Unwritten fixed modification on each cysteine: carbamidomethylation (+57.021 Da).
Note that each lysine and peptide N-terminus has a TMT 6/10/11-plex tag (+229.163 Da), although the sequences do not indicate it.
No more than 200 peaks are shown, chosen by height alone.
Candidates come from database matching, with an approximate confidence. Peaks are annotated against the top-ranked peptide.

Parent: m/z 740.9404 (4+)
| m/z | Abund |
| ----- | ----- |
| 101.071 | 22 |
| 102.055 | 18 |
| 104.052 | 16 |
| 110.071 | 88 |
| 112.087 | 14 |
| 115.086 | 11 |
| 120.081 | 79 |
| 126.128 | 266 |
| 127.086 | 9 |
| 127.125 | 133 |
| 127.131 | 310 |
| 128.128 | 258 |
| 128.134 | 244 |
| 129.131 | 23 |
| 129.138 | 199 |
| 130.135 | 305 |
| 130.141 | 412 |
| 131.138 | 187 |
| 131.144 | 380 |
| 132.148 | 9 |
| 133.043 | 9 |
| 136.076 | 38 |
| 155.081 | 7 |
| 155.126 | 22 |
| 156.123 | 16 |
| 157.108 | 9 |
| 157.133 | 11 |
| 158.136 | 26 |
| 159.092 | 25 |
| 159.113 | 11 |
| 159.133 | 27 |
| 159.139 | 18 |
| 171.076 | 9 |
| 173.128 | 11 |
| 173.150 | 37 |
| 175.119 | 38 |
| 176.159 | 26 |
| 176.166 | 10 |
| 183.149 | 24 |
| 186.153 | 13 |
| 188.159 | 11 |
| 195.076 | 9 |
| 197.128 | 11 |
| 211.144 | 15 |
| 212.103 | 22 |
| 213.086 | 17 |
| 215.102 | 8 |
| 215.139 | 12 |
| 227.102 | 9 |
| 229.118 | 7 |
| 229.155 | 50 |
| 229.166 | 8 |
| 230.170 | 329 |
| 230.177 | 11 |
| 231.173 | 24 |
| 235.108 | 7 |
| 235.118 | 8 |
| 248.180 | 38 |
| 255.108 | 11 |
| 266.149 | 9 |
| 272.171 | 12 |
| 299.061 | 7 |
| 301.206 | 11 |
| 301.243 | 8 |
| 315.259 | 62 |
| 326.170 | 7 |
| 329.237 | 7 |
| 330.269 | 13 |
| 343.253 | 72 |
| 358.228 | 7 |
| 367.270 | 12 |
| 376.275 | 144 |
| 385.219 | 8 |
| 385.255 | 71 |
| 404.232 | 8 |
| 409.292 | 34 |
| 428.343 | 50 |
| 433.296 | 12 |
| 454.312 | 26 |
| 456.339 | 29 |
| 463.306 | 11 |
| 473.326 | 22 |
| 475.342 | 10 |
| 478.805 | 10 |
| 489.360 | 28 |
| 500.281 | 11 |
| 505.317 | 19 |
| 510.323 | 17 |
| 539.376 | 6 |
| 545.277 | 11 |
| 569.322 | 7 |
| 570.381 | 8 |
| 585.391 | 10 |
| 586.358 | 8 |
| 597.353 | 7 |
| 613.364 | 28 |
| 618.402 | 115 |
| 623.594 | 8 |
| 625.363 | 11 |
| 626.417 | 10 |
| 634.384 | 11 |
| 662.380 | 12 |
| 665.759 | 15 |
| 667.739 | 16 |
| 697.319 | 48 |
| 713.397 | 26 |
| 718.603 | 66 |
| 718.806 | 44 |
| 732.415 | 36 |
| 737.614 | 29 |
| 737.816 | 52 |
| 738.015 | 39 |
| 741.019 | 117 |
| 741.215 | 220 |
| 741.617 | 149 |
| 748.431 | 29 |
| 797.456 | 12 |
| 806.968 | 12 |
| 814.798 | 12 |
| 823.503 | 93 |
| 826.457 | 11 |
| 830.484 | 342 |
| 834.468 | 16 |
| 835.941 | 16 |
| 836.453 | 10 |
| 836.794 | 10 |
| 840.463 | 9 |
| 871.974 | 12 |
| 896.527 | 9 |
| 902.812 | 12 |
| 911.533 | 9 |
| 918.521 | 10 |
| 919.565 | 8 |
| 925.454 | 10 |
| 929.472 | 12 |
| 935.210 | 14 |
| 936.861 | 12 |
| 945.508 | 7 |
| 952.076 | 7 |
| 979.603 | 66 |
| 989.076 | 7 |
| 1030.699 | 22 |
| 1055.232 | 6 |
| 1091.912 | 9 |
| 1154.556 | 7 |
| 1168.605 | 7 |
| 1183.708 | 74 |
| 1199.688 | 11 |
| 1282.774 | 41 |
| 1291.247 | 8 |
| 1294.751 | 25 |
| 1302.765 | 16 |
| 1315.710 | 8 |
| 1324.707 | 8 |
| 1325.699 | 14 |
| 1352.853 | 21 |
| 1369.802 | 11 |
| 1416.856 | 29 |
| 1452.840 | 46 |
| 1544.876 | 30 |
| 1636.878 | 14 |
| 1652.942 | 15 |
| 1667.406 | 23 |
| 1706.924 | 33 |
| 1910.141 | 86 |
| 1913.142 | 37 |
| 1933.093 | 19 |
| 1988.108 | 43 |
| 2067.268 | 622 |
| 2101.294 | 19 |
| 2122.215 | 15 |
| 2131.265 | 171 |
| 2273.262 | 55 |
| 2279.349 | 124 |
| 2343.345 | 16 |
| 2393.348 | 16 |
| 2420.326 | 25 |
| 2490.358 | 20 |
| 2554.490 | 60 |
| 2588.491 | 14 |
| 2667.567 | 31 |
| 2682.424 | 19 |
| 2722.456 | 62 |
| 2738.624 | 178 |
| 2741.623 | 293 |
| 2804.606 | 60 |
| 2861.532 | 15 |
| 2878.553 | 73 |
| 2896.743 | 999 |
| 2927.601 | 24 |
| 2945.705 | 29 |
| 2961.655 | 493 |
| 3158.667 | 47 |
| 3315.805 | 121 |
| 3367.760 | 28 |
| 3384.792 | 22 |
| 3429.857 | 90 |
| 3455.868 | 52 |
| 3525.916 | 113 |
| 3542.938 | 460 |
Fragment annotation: 376.275 -> y1 | 505.317 -> y2 | 618.402 -> y3 | 830.484 -> y5 | 945.508 -> y6 | 1302.765 -> y7 | 1544.876 -> y9 | 667.739 -> y11+++ | 343.253 -> b1 | 456.339 -> b2 | 732.415 -> b4 | 1416.856 -> b8 | 2131.265 -> b12 | 2343.345 -> b14 | 2554.490 -> y16-CH4SO | 539.376 -> b3-CH4SO | 797.456 -> b5-CH4SO | 896.527 -> b6-CH4SO | 1352.853 -> b8-CH4SO | 2067.268 -> b12-CH4SO | 2279.349 -> b14-CH4SO | 315.259 -> a1 | 428.343 -> a2 | 102.055 -> imm. E | 104.052 -> imm. M | 230.170 -> cleaved tag | 126.128 -> reporter ion | 127.125 -> reporter ion | 127.131 -> reporter ion | 128.128 -> reporter ion | 128.134 -> reporter ion | 129.131 -> reporter ion | 129.138 -> reporter ion | 130.135 -> reporter ion | 130.141 -> reporter ion | 131.138 -> reporter ion | 131.144 -> reporter ion | 132.148 -> reporter ion 13C | 231.173 -> cleaved tag 13C
Top hit: IIM[+15.9949]EEVVKLEKDPDLEK, probability 99%
Modified residues: oxidation on M3
Elemental formula: C122[13C]16H234N24[15N]4O39S
Precursor error: -0.1 ppm
Bonds covered: 11 of 16
Protein's organism: Homo sapiens

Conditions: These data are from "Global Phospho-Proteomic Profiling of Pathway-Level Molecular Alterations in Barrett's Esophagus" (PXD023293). Sample from Homo sapiens. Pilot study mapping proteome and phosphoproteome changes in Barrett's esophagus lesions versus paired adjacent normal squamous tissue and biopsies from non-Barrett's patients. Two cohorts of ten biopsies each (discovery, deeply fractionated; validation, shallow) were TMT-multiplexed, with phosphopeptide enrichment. Sample conditions: material: esophageal biopsy; multiplexed: Barrett's esophagus, paired adjacent normal and non-Barrett's control biopsies. Peptides were produced with trypsin as the protease. Spectra were acquired on Q Exactive HF-X. The peak lists were processed by MaxQuant, which moves fragments of known charge to their 1+ m/z.